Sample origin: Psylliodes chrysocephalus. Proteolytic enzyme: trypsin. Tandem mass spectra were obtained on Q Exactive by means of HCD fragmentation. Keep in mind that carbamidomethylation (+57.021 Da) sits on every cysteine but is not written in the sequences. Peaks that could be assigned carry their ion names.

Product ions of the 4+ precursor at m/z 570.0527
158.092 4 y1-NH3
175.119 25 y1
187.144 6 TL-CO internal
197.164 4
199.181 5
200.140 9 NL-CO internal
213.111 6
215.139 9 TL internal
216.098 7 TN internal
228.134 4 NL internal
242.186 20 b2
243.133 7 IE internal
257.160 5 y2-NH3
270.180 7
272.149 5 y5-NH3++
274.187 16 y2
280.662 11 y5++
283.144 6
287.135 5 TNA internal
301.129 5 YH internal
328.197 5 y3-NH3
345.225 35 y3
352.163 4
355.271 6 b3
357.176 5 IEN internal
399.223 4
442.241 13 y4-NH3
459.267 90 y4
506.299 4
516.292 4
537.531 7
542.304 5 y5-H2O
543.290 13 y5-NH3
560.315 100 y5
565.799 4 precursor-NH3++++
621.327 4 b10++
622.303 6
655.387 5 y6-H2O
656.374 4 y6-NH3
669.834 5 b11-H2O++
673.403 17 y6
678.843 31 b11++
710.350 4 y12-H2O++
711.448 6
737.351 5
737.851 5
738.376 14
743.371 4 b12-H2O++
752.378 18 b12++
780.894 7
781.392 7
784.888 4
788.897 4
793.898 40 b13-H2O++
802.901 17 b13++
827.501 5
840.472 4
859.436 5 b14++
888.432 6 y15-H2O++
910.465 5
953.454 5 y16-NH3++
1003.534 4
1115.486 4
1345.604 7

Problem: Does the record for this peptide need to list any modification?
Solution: Nope.

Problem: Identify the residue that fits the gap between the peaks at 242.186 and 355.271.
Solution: The observed gap, 113.085, agrees with the residue mass of leucine or isoleucine (L/I), 113.084.

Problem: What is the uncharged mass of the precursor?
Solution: Take the m/z, subtract 1.00728, multiply what remains by 4, and you get 2276.182 Da.

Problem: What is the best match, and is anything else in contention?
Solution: IKIENLEYHTDFTLTNAVR - secure, 99%